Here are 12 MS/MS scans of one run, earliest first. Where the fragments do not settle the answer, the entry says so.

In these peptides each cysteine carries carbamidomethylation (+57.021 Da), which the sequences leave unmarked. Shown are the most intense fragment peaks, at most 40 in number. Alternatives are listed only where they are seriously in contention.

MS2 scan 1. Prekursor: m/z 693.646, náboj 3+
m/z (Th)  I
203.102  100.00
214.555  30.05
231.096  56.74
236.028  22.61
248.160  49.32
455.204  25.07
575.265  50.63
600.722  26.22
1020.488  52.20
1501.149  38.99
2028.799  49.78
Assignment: TEGTTDEPEVTESKPDDTK, 60%
Marked peaks:
203.102	a2
231.096	b2
248.160	y2
575.265	y5
1020.488	y9

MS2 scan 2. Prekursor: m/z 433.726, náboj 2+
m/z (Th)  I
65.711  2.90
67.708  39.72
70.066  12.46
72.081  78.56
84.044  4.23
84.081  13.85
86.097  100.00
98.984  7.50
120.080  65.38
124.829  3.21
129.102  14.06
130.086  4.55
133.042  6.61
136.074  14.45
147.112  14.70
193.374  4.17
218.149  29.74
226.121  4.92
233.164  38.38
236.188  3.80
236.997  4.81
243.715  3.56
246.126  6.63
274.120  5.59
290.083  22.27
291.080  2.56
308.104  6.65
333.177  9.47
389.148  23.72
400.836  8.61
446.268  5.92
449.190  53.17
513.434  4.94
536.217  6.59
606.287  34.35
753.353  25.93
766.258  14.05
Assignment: LFCIDAK, 95%
Chemical formula: C39H63N9O11S
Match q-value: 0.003
Stretches of unproven order: none
Marked peaks:
84.081	imm K-NH3
86.097	imm L/I
120.080	imm F
129.102	y1-H2O
130.086	y1-NH3
133.042	imm C(cam)
147.112	y1
218.149	y2
233.164	a2
246.126	internal-CI-CO
274.120	internal-CI
308.104	internal-FC
333.177	y3
389.148	internal-CID
446.268	y4
536.217	internal-FCID
606.287	y5
753.353	y6

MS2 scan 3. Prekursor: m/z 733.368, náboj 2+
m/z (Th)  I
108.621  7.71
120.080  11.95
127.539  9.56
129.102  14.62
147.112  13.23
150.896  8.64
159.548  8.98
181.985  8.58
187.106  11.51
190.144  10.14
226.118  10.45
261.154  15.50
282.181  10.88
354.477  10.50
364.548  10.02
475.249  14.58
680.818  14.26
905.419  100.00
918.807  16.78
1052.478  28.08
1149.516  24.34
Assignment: VSLNFSQSQVDNK, 90%
Chemical formula: C62H100N18O23
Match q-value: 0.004
Organism: Paramecium tetraurelia
Stretches of unproven order: V1-S2, L3-F5, S6-Q9, V10-D11
Marked peaks:
120.080	imm F
129.102	y1-H2O
147.112	y1
187.106	b2
261.154	y2
282.181	b3-H2O
475.249	y4
905.419	y8
1149.516	y10-NH3

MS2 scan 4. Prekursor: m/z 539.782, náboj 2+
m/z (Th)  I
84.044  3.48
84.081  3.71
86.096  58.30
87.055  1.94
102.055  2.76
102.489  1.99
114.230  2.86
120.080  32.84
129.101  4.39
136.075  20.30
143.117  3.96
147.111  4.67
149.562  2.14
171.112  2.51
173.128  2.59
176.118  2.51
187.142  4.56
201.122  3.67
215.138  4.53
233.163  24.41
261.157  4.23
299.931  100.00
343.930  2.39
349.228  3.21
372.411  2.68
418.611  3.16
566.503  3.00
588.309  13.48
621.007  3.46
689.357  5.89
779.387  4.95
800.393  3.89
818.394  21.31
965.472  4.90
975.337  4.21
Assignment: LFETPTGWK, 90%
Chemical formula: C52H75N11O14
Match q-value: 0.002
Stretches of unproven order: E3-P5, G7-W8
Marked peaks:
84.044	imm E-H2O
84.081	imm K-NH3
86.096	imm L/I
102.055	imm E
120.080	imm F
129.101	y1-H2O
147.111	y1
233.163	a2
261.157	b2
588.309	b5
689.357	b6
800.393	y7-H2O
818.394	y7
965.472	y8

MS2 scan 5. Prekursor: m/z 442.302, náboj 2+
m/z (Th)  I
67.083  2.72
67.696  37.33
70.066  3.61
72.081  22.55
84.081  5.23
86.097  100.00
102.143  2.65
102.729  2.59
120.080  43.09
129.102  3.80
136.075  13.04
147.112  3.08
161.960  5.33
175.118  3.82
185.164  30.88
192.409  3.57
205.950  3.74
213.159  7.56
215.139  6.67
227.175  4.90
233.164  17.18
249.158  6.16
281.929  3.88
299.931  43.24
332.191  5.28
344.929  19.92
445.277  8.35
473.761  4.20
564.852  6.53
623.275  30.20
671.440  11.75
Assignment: VLLILQGK, 45%
Marked peaks:
72.081	imm V
84.081	imm K-NH3
86.097	imm L/I
129.102	y1-H2O
147.112	y1
185.164	a2
213.159	b2
227.175	internal-LL
332.191	y3
445.277	y4
671.440	y6

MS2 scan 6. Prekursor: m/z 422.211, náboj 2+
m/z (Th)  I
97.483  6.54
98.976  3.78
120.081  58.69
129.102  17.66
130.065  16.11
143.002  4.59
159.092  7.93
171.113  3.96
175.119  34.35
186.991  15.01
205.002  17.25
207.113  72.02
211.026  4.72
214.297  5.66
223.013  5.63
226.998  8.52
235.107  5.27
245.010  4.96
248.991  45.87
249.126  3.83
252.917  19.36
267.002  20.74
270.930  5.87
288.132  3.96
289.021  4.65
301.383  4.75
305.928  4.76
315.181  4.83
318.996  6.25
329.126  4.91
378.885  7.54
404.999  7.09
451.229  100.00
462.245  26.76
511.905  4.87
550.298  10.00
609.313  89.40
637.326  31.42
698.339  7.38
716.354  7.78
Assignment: unassigned

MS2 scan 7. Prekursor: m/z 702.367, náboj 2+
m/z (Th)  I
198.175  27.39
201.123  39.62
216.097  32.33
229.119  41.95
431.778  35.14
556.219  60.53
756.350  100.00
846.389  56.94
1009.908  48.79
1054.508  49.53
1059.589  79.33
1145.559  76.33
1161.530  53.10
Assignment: SQEPNISQFVVR, 35%
Marked peaks:
216.097	b2
756.350	b7
1059.589	y9

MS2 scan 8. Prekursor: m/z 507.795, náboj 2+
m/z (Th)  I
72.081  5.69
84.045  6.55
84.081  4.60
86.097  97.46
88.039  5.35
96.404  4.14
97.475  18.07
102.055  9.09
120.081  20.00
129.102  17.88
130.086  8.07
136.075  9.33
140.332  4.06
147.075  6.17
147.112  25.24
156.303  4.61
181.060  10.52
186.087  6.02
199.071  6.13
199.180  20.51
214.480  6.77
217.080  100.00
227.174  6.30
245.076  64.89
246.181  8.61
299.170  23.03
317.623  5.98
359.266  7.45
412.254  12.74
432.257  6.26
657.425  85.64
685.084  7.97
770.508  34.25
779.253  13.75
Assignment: DELGQLLVK, 85%
Chemical formula: C45H79N11O15
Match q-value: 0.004
Stretches of unproven order: D1-E2, G4-L6
Marked peaks:
72.081	imm V
84.045	imm E-H2O
84.081	imm K-NH3
86.097	imm L/I
88.039	a1
102.055	imm E
129.102	y1-H2O
130.086	y1-NH3
147.112	y1
186.087	internal-GQ
199.180	internal-LL-CO
217.080	a2
227.174	internal-LL
245.076	b2
246.181	y2
299.170	internal-LGQ
359.266	y3
412.254	internal-LGQL
657.425	y6
770.508	y7

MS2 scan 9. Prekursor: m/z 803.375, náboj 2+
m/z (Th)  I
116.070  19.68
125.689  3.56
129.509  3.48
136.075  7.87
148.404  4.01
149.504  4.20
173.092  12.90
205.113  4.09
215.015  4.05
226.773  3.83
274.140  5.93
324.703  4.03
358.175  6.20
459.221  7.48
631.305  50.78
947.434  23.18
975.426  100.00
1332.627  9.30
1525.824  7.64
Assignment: no peptide assigned

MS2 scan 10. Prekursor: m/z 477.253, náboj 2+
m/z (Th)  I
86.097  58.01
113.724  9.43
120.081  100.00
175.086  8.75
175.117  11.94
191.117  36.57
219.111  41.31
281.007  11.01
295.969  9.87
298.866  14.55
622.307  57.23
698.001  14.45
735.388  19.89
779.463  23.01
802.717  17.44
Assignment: FAIFGGWR, 65%
Marked peaks:
86.097	imm L/I
120.081	imm F
175.117	y1
191.117	a2
219.111	b2
622.307	y5
735.388	y6

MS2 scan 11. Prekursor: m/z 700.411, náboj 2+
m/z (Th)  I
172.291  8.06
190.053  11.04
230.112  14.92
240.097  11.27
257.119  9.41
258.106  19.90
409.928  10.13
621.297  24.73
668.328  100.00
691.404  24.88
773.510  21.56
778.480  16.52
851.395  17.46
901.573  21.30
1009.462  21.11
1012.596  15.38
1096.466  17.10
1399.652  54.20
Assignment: QEIQQTIVSLLK, 90%
Chemical formula: C62H110N16O20
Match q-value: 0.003
Organism: Paramecium tetraurelia
Stretches of unproven order: Q1-E2, I3-Q4, T6-K12
Marked peaks:
230.112	a2
240.097	b2-H2O
258.106	b2
691.404	precursor-H2O++
773.510	y7
901.573	y8
1012.596	y9-NH3

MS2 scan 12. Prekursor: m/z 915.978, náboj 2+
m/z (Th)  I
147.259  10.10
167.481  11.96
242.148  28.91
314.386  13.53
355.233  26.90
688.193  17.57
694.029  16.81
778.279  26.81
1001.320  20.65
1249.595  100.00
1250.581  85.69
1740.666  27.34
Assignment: LQLLNPNFFTPQENR, 60%
Marked peaks:
242.148	b2
355.233	b3
1249.595	y10

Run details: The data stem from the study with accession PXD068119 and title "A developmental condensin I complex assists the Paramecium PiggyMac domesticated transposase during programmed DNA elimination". Taxonomy: Paramecium tetraurelia. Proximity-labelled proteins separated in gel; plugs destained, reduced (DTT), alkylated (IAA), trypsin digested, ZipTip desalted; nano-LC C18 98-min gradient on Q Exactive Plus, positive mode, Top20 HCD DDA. The peptides result from digestion with trypsin.